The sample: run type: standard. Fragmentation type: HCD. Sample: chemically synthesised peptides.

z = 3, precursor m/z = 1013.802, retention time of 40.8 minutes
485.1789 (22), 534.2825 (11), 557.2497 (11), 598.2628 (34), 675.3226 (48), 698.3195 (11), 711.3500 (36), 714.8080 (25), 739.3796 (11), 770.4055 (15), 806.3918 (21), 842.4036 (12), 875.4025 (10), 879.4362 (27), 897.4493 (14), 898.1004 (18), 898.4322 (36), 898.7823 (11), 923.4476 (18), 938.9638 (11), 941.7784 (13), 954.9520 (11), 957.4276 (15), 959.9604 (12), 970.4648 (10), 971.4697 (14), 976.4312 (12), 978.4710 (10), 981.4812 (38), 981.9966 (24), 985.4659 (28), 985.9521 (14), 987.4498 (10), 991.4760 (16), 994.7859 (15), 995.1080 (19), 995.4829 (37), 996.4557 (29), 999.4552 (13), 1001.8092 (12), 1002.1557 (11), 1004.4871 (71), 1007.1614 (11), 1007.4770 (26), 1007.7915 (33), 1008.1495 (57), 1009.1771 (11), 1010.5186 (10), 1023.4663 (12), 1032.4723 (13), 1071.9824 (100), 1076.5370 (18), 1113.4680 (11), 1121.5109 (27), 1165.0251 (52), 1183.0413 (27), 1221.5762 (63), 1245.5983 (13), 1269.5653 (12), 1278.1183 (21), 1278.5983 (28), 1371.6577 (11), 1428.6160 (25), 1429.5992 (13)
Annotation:
- y6, 675.3226
- y8 +WD, 976.4312
- y9 +H, 1113.4680
- y9++, 557.2497
- y12 +PSM, 1428.6160
- y12++, 714.8080
- y17++, 1023.4663
- y18++ +P, 1071.9824
- y19++ +V, 1121.5109
- y20++ +S, 1165.0251
- y21++ +L, 1221.5762
- y22++ +L, 1278.1183
- y23+++ +H, 898.1004
- y24+++ +M, 941.7784
- b4, 485.1789
- b5 +L, 598.2628
- b6 +L, 711.3500
- b8 +SV, 897.4493
- b14++, 806.3918
- b16++ +PS, 898.4322
- b18++ +MH, 1032.4723
- b20++ +WD, 1183.0413
- b8-H2O, 879.4362
- b17-H2O++, 954.9520
- prec-H2O+++, 1007.7915
Candidate peptides:
1) SEMHLLSVPEC[Carbamidomethyl]SKLPSMHWDPTAC[Carbamidomethyl]AR 0.90
Formula: C129H203N37O40S4
Theoretical neutral mass: 3038.3871 Da
Intensity explained: 50%
Backbone bonds with an ion: 13 of 25
Order not fixed by the main ion series: S1-E2, E10-L14, P15-S16, W19-D20, P21-R26